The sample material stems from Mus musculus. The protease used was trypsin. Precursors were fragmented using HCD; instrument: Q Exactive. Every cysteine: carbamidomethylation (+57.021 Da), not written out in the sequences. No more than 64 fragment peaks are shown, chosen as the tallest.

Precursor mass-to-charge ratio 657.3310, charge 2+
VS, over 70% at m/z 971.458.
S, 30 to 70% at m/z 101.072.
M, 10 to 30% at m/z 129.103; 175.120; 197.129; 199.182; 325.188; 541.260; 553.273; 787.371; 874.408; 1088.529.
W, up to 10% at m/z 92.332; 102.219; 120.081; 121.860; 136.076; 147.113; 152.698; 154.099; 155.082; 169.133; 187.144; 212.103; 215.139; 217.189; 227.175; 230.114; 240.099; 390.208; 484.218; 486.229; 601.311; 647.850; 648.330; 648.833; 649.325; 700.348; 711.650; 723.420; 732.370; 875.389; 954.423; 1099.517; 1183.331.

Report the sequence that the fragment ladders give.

With m/z 657.3310 and charge 2+, the precursor has a neutral mass of 1312.647 Da.

The y-ion series, read from the C-terminus, with a start of 19.018 (water plus a proton):
y1 175.120: +156.102 = R
y3 390.208: +215.088 = a gap that may be N + T, or Q + S (this step gives no order)
y4 553.273: +163.065 = Y
y5 700.348: +147.075 = F
y6 787.371: +87.023 = S
y7 874.408: +87.037 = S
y8 971.458: +97.050 = P
y9 1099.517: +128.059 = Q
Remainder from the last y ion to MH+: 214.14 = a gap that may be L/I + T (this step gives no order)

From these steps alone: {214.14}QPSSFY{215.088}R.

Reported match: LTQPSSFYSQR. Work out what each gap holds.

214.14: LT, 214.132 by calculation
215.088: SQ, 215.091 by calculation
Its calculated mass is 1312.641 Da, and the precursor gives 1312.647.

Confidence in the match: very strong
Peak annotations:
101.07: imm. Q
120.08: imm. F
136.08: imm. Y
175.12: y1
187.14: a2
197.13: b2-H2O
212.10: internal TQ-H2O
215.14: b2
230.11: internal TQ
325.19: b3-H2O
390.21: y3
486.23: y8++
541.26: y9-H2O++
553.27: y4
648.33: precursor-H2O++
648.83: precursor-H2O++ isotope
700.35: y5
787.37: y6
874.41: y7
954.42: y8-NH3
971.46: y8
1099.52: y9